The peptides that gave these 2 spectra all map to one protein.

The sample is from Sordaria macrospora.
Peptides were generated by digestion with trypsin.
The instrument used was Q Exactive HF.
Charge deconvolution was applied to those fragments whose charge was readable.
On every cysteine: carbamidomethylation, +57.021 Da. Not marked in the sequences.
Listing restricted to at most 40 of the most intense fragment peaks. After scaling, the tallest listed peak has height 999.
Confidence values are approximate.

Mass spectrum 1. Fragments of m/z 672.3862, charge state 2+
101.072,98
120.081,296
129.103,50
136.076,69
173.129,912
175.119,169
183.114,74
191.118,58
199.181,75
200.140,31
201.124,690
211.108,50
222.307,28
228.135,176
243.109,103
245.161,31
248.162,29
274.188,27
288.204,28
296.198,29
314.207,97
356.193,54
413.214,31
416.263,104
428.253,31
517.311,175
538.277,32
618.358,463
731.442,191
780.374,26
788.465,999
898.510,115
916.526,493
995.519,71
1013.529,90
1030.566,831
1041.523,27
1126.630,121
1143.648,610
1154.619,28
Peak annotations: y1 +R (175.119), y2 +L (288.204), y3 +Q (416.263), y4 +T (517.311), y5 +T (618.358), y6 +L (731.442), y7 +G (788.465), y8 +Q (916.526), y9 +N (1030.566), y10 +L (1143.648), b2 +TV (201.124), b3 +L (314.207), b4 +N (428.253), y8-H2O (898.510), y10-NH3 (1126.630), b2-H2O (183.114), b3-H2O (296.198), a2 (173.129), LN-CO internal (200.140), LN internal (228.135), NQ internal (243.109), LNQ internal (356.193), LNQG internal (413.214), imm(Q) (101.072)
Top candidate: TVLNQGLTTQLR (confidence 0.99)

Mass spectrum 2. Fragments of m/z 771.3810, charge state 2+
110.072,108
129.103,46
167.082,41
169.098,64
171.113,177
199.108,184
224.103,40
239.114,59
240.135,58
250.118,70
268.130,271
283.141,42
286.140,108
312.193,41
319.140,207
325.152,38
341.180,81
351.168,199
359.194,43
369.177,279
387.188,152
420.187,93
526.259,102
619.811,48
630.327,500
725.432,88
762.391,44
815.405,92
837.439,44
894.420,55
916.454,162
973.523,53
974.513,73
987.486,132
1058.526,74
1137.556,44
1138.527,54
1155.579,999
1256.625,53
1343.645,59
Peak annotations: y2 +HY (319.140), y3 +T (420.187), y5 +PL (630.327), y7 +GQ (815.405), y8 +T (916.454), y9 +A (987.486), y10 +A (1058.526), y11 +P (1155.579), y12 +T (1256.625), y13 +S (1343.645), b2 +TP (199.108), b3 +S (286.140), b4 +T (387.188), y12-H2O²⁺ (619.811), b3-H2O (268.130), b4-H2O (369.177), a2 (171.113), a4 (359.194), PA internal (169.098), TH internal (239.114), PAA internal (240.135), GQP internal (283.141), PLT internal (312.193), TPAA internal (341.180), PAATGQ internal (526.259), imm(H) (110.072)
Top candidate: TPSTPAATGQPLTHY (confidence 0.99)

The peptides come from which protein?
Reticulon-like protein (SMACR_00989, A0A8S8ZN34).

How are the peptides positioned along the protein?
TPSTPAATGQPLTHY (74-88), TVLNQGLTTQLR (147-158).

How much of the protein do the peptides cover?
That is 27 of 361 residues, so 7%.